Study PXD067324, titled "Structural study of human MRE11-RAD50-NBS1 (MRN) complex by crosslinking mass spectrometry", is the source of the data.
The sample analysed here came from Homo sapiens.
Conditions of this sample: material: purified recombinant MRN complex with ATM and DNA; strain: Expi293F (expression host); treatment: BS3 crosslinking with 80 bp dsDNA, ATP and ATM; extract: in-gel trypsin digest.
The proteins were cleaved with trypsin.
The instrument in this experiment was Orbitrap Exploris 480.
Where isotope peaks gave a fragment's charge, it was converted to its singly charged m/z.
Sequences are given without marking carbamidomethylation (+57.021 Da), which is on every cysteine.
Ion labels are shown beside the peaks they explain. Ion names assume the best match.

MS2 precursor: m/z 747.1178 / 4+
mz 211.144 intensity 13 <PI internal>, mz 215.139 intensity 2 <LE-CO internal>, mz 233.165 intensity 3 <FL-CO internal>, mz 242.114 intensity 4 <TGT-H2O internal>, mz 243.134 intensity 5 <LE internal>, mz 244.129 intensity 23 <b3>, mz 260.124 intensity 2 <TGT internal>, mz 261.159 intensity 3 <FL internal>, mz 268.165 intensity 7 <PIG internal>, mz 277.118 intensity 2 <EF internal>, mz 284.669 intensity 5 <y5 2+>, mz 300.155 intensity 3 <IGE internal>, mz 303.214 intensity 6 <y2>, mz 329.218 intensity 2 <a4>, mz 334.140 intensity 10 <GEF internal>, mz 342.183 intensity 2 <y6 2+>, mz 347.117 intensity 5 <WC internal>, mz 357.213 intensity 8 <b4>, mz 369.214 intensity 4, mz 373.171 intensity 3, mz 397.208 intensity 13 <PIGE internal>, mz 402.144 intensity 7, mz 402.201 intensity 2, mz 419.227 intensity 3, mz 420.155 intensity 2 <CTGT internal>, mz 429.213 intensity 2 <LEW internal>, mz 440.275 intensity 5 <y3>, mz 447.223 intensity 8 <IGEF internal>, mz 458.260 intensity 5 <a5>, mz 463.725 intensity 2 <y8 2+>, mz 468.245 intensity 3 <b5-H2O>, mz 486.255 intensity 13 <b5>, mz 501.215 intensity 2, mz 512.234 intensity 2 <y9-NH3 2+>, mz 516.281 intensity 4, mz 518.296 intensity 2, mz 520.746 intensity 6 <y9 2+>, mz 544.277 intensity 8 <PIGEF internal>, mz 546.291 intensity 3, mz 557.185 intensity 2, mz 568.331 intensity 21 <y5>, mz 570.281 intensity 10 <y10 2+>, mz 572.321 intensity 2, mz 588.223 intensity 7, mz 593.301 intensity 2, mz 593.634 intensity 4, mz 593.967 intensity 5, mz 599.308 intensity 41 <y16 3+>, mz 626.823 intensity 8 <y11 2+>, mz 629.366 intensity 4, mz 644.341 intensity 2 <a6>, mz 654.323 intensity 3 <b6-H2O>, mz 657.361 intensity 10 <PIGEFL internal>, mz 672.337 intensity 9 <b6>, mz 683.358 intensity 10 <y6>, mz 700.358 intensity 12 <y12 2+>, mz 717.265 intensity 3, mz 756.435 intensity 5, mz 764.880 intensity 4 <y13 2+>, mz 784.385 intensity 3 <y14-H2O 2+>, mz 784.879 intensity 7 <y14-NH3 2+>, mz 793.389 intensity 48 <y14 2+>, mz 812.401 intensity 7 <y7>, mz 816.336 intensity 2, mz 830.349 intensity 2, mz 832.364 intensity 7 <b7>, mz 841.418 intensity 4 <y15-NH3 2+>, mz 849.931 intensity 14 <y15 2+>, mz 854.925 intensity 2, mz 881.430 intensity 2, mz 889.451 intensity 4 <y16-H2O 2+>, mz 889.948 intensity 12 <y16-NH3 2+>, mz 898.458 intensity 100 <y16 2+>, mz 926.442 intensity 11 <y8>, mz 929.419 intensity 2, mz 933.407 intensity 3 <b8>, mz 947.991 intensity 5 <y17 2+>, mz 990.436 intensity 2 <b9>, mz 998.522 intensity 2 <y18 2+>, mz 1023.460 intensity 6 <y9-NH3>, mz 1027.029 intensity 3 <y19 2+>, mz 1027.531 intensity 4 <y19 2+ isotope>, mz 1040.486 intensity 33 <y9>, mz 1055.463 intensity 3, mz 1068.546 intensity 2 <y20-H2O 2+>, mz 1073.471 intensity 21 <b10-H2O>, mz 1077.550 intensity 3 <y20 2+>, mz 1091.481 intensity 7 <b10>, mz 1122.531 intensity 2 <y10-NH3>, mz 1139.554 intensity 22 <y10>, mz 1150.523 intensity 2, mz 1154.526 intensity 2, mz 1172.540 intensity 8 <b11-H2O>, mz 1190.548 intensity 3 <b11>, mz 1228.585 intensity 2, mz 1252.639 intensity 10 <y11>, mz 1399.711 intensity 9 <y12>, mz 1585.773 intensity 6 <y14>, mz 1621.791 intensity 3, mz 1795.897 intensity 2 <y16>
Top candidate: SGVLEWCTGTVPIGEFLVNNEDGAHKR (99%)
Mods: only the fixed ones; Elemental formula: C130H201N37O42S; Calculated mass: 2984.4451 Da; Precursor mass error: -1.0 ppm; Share of listed intensity explained: 89%; Neutral mass: 2984.442 Da; Order taken from the database: S1-V3, G23-A24, K26-R27